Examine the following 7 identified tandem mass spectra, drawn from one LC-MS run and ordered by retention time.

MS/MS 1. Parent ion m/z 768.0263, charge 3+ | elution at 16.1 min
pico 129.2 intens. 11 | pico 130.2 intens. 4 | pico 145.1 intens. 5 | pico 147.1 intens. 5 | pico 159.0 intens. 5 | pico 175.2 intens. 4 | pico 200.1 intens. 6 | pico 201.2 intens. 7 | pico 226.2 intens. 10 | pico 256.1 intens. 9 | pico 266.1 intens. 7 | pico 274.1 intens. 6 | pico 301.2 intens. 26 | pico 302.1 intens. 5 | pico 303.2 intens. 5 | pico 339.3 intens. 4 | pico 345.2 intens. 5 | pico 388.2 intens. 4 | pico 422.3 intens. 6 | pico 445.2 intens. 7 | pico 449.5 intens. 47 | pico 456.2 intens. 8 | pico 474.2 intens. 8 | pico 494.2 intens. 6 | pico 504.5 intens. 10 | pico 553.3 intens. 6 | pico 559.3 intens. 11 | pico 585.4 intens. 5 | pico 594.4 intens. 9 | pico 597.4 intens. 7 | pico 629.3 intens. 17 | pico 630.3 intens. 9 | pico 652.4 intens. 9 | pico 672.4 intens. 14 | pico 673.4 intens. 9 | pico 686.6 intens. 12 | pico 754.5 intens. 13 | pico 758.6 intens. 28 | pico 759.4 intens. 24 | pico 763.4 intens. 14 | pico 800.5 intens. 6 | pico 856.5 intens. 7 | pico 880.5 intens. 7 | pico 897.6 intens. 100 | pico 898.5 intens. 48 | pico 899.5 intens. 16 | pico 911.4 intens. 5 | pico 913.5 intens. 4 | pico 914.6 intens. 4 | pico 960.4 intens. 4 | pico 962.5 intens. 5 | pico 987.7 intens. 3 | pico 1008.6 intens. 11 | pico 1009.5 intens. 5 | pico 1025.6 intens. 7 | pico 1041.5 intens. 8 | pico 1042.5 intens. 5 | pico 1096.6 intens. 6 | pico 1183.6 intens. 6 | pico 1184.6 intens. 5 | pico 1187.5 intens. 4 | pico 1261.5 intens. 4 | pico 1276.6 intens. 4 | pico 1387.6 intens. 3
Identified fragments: 147.1: y1+ +K, 301.2: y3+ +PG, 388.2: y4+ +S, 445.2: y5+ +G, 559.3: y6+ +N, 672.4: y7+ +L, 800.5: y8+ +Q, 897.6: y9+ +P, 449.5: y9++, 1025.6: y10+ +Q, 1096.6: y11+ +A, 1183.6: y12+ +S, 763.4: y16++, 914.6: y19++ +SNT, 145.1: b2+ +GS, 274.1: b3+ +E, 345.2: b4+ +A, 474.2: b5+ +E, 960.4: b10+, 1276.6: b14+, 129.2: y1-H2O+, 880.5: y9-NH3+, 1008.6: y10-NH3+, 754.5: y16-H2O++, 256.1: b3-H2O+, 456.2: b5-H2O+, 759.4: b8-NH3+, 856.5: b9-NH3+, 1187.5: b13-H2O+, 594.4: b13-H2O++, 898.5: y9+ iso1, 1009.5: y10-NH3+ iso1, 1184.6: y12+ iso1
Leading candidate: GSEAESNTPSSASAQPQLNGSPGK at M+1 (0.99)
Modified residues: none | Chemical formula: C92H149N29O40 | Bonds covered: 17 of 23 | Source protein: Protein Shroom3 (Shroom3, Q9QXN0)

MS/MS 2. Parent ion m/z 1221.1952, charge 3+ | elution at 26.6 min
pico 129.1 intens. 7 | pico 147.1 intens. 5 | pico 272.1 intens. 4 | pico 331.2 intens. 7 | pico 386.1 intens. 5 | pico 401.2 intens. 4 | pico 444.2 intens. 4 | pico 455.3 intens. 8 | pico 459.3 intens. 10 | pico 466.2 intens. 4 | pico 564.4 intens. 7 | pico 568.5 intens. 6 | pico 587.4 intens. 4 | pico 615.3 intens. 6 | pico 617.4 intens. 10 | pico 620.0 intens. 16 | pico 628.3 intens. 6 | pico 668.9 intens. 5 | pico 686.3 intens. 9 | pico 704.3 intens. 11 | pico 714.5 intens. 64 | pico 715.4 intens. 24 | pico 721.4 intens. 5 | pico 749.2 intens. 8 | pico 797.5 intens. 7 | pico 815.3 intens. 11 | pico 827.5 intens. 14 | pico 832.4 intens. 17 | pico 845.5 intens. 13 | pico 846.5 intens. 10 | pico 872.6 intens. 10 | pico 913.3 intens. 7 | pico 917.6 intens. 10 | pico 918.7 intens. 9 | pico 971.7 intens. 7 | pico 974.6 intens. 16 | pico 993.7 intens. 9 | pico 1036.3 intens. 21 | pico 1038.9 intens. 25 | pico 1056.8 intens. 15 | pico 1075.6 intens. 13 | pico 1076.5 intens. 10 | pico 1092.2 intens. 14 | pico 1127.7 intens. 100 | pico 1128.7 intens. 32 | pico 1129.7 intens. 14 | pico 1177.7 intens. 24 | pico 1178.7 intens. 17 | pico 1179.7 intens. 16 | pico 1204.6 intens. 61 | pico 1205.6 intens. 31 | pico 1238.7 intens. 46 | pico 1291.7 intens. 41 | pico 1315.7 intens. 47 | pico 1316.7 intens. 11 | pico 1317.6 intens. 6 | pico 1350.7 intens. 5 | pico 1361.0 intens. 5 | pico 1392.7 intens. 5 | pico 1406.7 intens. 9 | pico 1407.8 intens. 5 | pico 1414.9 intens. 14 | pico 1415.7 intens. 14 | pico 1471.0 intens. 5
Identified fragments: 147.1: y1+ +K, 331.2: y3+ +AI, 459.3: y4+ +Q, 617.4: y6+ +SA, 714.5: y7+ +P, 845.5: y8+ +M, 974.6: y9+ +E, 1075.6: y10+ +T, 1392.7: y13+ +DSD, 1414.9: y27++, 704.3: b8+, 832.4: b9+ +Q, 129.1: y1-H2O+, 827.5: y8-H2O+, 1092.2: y21-H2O++, 386.1: b5-H2O+, 615.3: b7-H2O+, 686.3: b8-H2O+, 815.3: b9-NH3+, 715.4: y7+ iso1, 1076.5: y10+ iso1
Leading candidate: TGSSATQAQPGKTEDSDSSSEESDSDTEMPSAQAIK at M+2 (0.90)
Modified residues: none | Chemical formula: C143H231N41O69S | Bonds covered: 11 of 35 | Source protein: Treacle protein (Tcof1, O08784)

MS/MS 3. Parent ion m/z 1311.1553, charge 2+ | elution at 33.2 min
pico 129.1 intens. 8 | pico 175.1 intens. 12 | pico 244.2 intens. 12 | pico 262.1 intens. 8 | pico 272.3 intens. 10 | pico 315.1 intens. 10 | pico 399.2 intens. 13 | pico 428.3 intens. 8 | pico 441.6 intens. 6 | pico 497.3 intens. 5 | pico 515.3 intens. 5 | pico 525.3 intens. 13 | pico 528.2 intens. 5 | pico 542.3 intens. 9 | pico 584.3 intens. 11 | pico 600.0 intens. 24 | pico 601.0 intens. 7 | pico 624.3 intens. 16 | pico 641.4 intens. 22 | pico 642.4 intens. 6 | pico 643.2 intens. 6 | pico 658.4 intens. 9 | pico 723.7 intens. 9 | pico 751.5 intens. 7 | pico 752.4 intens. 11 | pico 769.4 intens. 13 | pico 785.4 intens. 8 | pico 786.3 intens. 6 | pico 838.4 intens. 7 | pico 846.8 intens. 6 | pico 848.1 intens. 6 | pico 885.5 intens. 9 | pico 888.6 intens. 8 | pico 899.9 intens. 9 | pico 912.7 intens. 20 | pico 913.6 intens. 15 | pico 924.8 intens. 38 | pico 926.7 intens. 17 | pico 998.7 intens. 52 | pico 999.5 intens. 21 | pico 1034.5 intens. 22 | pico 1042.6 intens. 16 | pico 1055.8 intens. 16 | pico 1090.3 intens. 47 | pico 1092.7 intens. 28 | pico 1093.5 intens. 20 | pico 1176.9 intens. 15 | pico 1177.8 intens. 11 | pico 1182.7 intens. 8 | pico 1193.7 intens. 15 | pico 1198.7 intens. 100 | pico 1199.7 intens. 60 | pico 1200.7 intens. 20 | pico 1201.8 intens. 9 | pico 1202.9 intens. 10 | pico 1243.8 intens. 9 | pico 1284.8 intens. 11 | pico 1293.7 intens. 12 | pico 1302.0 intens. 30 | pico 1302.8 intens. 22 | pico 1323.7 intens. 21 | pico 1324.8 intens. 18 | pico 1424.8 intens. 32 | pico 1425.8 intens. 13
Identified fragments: 175.1: y1+ +R, 262.1: y2+ +S, 399.2: y3+ +H, 584.3: y5+ +GK, 885.5: y8+ +TAE, 926.7: y17++, 315.1: b4+, 428.3: b5+ +L, 542.3: b6+ +N, 641.4: b7+ +V, 769.4: b8+ +Q, 244.2: y2-H2O+, 525.3: b6-NH3+, 624.3: b7-NH3+, 751.5: b8-H2O+, 752.4: b8-NH3+, 838.4: a9+, 1302.0: prec-H2O++, 642.4: b7+ iso1
Leading candidate: SGGLLNVQPSQPEVEAETAEGKHSR at M+1 (0.90)
Modified residues: none | Chemical formula: C109H178N34O41 | Bonds covered: 10 of 24

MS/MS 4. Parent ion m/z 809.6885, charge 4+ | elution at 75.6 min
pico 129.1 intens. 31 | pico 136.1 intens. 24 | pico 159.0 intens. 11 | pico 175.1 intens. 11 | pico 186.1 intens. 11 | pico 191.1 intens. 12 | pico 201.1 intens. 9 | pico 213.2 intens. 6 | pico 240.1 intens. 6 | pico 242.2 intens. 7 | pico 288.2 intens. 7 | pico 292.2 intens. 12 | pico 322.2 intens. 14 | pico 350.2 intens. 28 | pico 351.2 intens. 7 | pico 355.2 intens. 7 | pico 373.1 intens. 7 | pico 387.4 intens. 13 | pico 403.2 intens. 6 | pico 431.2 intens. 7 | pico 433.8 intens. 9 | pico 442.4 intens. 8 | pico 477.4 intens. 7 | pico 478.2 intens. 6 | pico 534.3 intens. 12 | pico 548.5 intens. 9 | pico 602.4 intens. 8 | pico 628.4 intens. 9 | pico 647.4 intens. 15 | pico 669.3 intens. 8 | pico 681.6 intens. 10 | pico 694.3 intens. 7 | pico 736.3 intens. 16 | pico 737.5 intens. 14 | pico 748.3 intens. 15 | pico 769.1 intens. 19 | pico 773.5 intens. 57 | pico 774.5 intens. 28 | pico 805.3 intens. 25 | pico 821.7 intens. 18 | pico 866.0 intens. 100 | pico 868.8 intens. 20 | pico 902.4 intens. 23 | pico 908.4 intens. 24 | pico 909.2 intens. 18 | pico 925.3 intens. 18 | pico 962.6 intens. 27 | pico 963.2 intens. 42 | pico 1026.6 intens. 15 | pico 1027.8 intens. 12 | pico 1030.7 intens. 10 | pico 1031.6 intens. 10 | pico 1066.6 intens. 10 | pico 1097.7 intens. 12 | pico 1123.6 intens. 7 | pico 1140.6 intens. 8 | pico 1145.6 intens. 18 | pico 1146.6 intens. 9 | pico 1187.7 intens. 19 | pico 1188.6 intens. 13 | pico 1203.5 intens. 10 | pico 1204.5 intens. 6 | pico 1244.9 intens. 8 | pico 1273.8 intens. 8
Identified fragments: 175.1: y1+ +R, 288.2: y2+ +I, 201.1: y3++ +I, 548.5: y4+ +F, 773.5: y7+ +PGA, 387.4: y7++, 902.4: y8+ +E, 1030.7: y9+ +Q, 1145.6: y10+ +D, 1273.8: y11+ +K, 694.3: y12++ +L, 866.0: y23+++, 908.4: y24+++ +K, 350.2: b2+ +YW, 534.3: b8++, 868.8: b14++, 925.3: b15++ +L, 821.7: b20+++, 602.4: y5-NH3+, 322.2: a2+, 962.6: b7-H2O+ or y25+++, 805.3: prec-H2O++++, 136.1: Imm-Y, 159.0: Imm-W, 351.2: b2+ iso1, 774.5: y7+ iso1, 1146.6: y10+ iso1
Leading candidate: YWYKPEISREQAIALLKDQEPGAFIIR at M+1 (0.95)
Modified residues: none | Chemical formula: C151H232N38O41 | Bonds covered: 15 of 26 | Source protein: Tensin-1 (Tns1, E9Q0S6)

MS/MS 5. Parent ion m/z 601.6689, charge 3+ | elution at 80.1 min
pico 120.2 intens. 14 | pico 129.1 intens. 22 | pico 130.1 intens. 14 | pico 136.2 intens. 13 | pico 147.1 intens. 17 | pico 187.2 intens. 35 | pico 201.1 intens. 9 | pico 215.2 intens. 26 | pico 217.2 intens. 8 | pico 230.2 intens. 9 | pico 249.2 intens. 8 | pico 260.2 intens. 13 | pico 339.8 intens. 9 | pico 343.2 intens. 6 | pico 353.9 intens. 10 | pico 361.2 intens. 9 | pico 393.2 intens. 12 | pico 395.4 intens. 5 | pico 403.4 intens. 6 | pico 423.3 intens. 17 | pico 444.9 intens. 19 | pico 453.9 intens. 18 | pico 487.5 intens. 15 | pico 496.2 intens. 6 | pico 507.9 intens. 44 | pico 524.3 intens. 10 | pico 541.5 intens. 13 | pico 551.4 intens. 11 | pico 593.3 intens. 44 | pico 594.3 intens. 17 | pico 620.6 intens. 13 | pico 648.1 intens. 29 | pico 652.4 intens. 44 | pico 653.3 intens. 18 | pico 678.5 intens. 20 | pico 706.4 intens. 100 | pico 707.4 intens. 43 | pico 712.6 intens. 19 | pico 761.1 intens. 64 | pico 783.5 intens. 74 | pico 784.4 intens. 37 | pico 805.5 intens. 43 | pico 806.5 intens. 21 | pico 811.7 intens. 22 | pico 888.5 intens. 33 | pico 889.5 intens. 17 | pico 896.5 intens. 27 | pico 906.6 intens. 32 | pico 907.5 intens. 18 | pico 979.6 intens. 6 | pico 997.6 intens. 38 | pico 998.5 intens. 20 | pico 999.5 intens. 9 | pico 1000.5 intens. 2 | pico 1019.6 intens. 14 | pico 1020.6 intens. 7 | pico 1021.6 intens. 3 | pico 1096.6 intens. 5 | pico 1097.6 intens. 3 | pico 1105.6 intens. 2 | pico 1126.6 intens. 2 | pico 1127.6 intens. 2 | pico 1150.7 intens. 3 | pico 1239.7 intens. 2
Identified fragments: 147.1: y1+ +K, 260.2: y2+ +I, 423.3: y3+ +Y, 551.4: y4+ +Q, 652.4: y5+ +T, 783.5: y6+ +M, 896.5: y7+ +L, 997.6: y8+ +T, 1096.6: y9+ +V, 593.3: b5+, 706.4: b6+ +L, 353.9: b6++, 805.5: b7+ +V, 403.4: b7++, 906.6: b8+ +T, 453.9: b8++, 1019.6: b9+ +L, 1150.7: b10+ +M, 129.1: y1-H2O+, 979.6: y8-H2O+, 888.5: b8-H2O+, 444.9: b8-H2O++, 230.2: a2+, 393.2: a3+, 136.2: Imm-Y, 594.3: b5+ iso1, 653.3: y5+ iso1, 707.4: b6+ iso1, 784.4: y6+ iso1, 806.5: b7+ iso1, 889.5: b8-H2O+ iso1, 907.5: b8+ iso1, 998.5: y8+ iso1, 1020.6: b9+ iso1, 1097.6: y9+ iso1
Leading candidate: TRYTALVTLMTQYIK at M+1 (0.99)
Modified residues: none | Chemical formula: C82H136N20O23S | Bonds covered: 10 of 14 | Source protein: Dystonin (Dst, Q91ZU6)

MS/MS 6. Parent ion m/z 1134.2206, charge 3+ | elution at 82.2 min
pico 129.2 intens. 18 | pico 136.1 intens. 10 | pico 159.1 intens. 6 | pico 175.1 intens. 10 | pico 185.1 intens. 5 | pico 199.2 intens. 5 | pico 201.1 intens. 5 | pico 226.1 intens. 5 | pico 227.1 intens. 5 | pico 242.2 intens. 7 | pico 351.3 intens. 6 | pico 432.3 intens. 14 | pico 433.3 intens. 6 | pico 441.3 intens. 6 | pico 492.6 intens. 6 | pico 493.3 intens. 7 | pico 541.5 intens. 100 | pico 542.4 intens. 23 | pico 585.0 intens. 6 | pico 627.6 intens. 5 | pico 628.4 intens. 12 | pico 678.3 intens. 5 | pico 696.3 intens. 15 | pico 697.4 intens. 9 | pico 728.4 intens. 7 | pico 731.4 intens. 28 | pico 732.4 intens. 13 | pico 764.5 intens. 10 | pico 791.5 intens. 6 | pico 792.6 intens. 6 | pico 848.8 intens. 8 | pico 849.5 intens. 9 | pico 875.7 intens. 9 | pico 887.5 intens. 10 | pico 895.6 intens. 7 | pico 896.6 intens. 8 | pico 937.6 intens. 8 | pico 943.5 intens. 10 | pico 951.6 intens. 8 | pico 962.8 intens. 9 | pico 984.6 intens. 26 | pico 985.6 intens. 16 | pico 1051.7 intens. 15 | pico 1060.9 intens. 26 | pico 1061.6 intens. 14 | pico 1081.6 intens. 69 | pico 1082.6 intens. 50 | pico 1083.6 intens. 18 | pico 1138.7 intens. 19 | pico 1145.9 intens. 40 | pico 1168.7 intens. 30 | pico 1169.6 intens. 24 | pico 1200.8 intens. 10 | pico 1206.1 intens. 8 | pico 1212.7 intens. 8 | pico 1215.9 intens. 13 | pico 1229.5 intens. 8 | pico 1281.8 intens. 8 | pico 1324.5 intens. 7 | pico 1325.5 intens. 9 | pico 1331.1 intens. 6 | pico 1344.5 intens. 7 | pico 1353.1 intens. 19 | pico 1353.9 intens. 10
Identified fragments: 175.1: y1+ +R, 432.3: y4+ +GIS, 731.4: y7+ +PSD, 887.5: y9+ +GV, 984.6: y10+ +P, 1081.6: y11+ +P, 541.5: y11++, 1168.7: y12+ +S, 585.0: y12++, 1281.8: y13+ +L, 1353.1: y26++, 696.3: b7+, 895.6: b17++, 678.3: b7-H2O+, 136.1: Imm-Y, 433.3: y4+ iso1, 697.4: b7+ iso1, 732.4: y7+ iso1, 985.6: y10+ iso1, 1082.6: y11+ iso1, 1169.6: y12+ iso1
Leading candidate: YSDGGTDPALTRPEMPTLESLSPPGVPSDGISR at M+1 (0.90)
Modified residues: none | Chemical formula: C145H231N39O53S | Bonds covered: 10 of 32 | Source protein: NUAK family SNF1-like kinase 1 (Nuak1, Q641K5)

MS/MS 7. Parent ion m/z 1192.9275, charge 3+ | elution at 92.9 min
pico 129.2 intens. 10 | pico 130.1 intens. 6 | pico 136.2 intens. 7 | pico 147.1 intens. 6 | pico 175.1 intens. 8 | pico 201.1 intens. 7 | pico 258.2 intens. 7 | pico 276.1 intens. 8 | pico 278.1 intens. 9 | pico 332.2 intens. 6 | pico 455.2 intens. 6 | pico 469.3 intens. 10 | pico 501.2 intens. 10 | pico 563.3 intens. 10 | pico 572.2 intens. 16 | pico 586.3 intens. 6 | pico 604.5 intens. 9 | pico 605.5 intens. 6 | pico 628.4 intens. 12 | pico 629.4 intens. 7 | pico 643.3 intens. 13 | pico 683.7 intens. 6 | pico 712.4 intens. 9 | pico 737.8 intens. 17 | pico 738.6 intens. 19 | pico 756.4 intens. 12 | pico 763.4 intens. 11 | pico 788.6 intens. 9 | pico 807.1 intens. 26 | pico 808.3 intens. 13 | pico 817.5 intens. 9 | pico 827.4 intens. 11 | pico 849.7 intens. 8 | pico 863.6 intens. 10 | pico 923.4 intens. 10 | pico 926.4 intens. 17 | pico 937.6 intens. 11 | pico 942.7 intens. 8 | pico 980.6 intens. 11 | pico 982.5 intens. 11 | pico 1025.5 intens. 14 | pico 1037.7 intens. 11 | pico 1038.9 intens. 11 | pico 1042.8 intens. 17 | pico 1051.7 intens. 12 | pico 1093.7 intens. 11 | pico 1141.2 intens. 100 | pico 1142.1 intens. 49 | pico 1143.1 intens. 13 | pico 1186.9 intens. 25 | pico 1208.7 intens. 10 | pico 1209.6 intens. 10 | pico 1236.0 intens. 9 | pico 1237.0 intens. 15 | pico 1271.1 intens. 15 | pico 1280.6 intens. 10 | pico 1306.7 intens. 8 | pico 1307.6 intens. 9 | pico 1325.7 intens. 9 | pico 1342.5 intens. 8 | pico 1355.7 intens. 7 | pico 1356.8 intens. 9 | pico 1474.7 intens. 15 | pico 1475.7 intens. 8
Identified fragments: 147.1: y1+ +K, 563.3: y5+, 763.4: y7+ +TV, 1306.7: y13+, 1474.7: y15+ +PA, 737.8: y15++, 788.6: y16++ +T, 926.4: y18++ +FQ, 982.5: y19++ +L, 1271.1: y24++, 469.3: b4+, 923.4: b8+, 1208.7: b11+ +LDG, 1355.7: b12+ +F, 807.1: b14++ +QE, 863.6: b15++ +L, 1051.7: b18++ +FQT, 129.2: y1-H2O+, 201.1: y2-NH3+, 1042.8: b18-H2O++, 1186.9: prec-H2O+++, 1475.7: y15+ iso1
Leading candidate: IRAQPLEDLDGFQELFQTPAGANDSVTVEESAK at M+1 (0.85); alternatively something unlisted (0.15)
Modified residues: none | Chemical formula: C155H243N41O56 | Bonds covered: 13 of 32 | Source protein: Proliferation marker protein Ki-67 (Mki67, E9PVX6)

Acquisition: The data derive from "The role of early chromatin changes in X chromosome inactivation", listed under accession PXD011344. The material is from Mus musculus. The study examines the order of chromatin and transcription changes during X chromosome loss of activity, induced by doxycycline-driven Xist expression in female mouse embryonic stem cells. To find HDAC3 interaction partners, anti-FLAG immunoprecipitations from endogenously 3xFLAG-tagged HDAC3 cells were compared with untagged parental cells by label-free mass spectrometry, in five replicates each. Recorded for this sample: strain: TX1072 female embryonic stem cell line or derived clone; material: embryonic stem cell nuclear extract; extract: anti-FLAG immunoprecipitation, on-bead digest. Proteins were subjected to digestion with trypsin. Spectra were recorded on Orbitrap Fusion using HCD fragmentation. Expect fragment mass errors of up to 0.5 m/z.